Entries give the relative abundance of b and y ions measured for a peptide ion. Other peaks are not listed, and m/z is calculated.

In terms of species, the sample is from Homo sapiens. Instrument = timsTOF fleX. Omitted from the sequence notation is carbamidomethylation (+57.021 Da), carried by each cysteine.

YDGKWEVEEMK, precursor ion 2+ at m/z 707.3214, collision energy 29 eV
> add_peak(278.153, 99) y2
> add_peak(464.214, 54) b4
> add_peak(536.238, 32) y4
> add_peak(635.307, 68) y5
> add_peak(650.293, 68) b5
> add_peak(764.349, 100) y6
> add_peak(878.404, 59) b7
> add_peak(950.429, 86) y7
> add_peak(1135.545, 62) y9
> add_peak(1136.490, 96) b9

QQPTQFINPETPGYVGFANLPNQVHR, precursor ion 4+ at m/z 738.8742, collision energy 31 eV
> add_peak(312.178, 13) y2
> add_peak(375.704, 68) y6^2
> add_peak(455.225, 42) b4
> add_peak(539.305, 54) y4
> add_peak(583.283, 37) b5
> add_peak(626.831, 39) y11^2
> add_peak(653.348, 35) y5
> add_peak(676.365, 38) y12^2
> add_peak(730.352, 100) b6
> add_peak(750.401, 48) y6
> add_peak(834.934, 71) y15^2
> add_peak(843.436, 37) b7
> add_peak(863.485, 37) y7
> add_peak(885.458, 44) y16^2
> add_peak(949.979, 39) y17^2
> add_peak(957.479, 24) b8
> add_peak(977.528, 17) y8
> add_peak(998.505, 56) y18^2
> add_peak(1048.565, 35) y9
> add_peak(1055.527, 48) y19^2
> add_peak(1252.655, 33) y11

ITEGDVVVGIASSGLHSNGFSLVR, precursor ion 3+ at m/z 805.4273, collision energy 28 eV
> add_peak(215.139, 52) b2
> add_peak(344.182, 17) b3
> add_peak(401.203, 51) b4
> add_peak(516.230, 17) b5
> add_peak(593.820, 61) y11^2
> add_peak(615.298, 69) b6
> add_peak(714.367, 65) b7
> add_peak(716.371, 50) y14^2
> add_peak(768.407, 65) b16^2
> add_peak(801.423, 39) y16^2
> add_peak(813.435, 100) b8
> add_peak(850.958, 38) y17^2
> add_peak(879.468, 61) y8
> add_peak(900.492, 42) y18^2
> add_peak(950.026, 61) y19^2
> add_peak(970.989, 45) b20^2
> add_peak(983.541, 70) b10
> add_peak(1036.050, 50) y21^2
> add_peak(1054.578, 24) b11
> add_peak(1100.572, 70) y22^2
> add_peak(1151.095, 55) y23^2

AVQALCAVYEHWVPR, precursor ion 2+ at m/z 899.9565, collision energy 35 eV
> add_peak(272.172, 56) y2
> add_peak(370.208, 58) b4
> add_peak(371.240, 53) y3
> add_peak(483.293, 24) b5
> add_peak(557.319, 43) y4
> add_peak(694.378, 46) y5
> add_peak(714.360, 48) b7
> add_peak(813.429, 100) b8
> add_peak(823.421, 61) y6
> add_peak(976.492, 65) b9
> add_peak(986.484, 55) y7
> add_peak(1085.553, 52) y8
> add_peak(1105.535, 46) b10
> add_peak(1156.590, 44) y9
> add_peak(1316.620, 38) y10
> add_peak(1527.741, 10) b13

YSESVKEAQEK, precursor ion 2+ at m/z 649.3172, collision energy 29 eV
> add_peak(475.251, 64) y4
> add_peak(732.389, 100) y6
> add_peak(918.489, 68) y8
> add_peak(1047.532, 89) y9
> add_peak(1134.564, 95) y10
> add_peak(1151.521, 24) b10

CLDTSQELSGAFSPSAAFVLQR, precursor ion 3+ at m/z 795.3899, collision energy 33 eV
> add_peak(416.262, 76) y3
> add_peak(494.782, 36) y9^2
> add_peak(705.287, 73) b6
> add_peak(733.436, 91) y6
> add_peak(804.473, 49) y7
> add_peak(834.330, 56) b7
> add_peak(947.414, 100) b8
> add_peak(988.557, 81) y9
> add_peak(1162.505, 13) b11

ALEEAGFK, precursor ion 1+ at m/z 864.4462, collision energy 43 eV
> add_peak(294.181, 100) y2
> add_peak(351.203, 79) y3
> add_peak(422.240, 60) y4
> add_peak(571.272, 99) b6
> add_peak(718.341, 64) b7
> add_peak(793.409, 37) y7

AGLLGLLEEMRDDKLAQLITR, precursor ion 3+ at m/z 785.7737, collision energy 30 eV
> add_peak(242.150, 60) b3
> add_peak(412.255, 38) b5
> add_peak(471.808, 47) y8^2
> add_peak(525.340, 20) b6
> add_peak(630.393, 38) y5
> add_peak(638.424, 26) b7
> add_peak(649.842, 15) b12^2
> add_peak(701.430, 25) y6
> add_peak(794.927, 32) y13^2
> add_peak(814.515, 6) y7
> add_peak(827.945, 63) b15^2
> add_peak(859.449, 17) y14^2
> add_peak(863.464, 26) b16^2
> add_peak(915.991, 51) y15^2
> add_peak(972.533, 100) y16^2
> add_peak(1001.044, 64) y17^2
> add_peak(1027.549, 49) b10
> add_peak(1040.577, 57) b19^2
> add_peak(1114.128, 35) y19^2

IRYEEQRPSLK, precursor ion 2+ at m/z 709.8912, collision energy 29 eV
> add_peak(562.298, 100) b4
> add_peak(691.341, 32) b5
> add_peak(819.400, 76) b6
> add_peak(857.484, 43) y7
> add_peak(975.501, 16) b7

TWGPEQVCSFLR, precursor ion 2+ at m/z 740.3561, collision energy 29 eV
> add_peak(288.134, 24) b2
> add_peak(288.203, 57) y2
> add_peak(435.271, 30) y3
> add_peak(522.303, 49) y4
> add_peak(682.334, 100) y5
> add_peak(699.310, 59) b6
> add_peak(781.403, 87) y6
> add_peak(798.378, 41) b7
> add_peak(909.461, 36) y7
> add_peak(958.409, 25) b8
> add_peak(1038.504, 23) y8
> add_peak(1135.556, 42) y9
> add_peak(1192.509, 55) b10
> add_peak(1192.578, 70) y10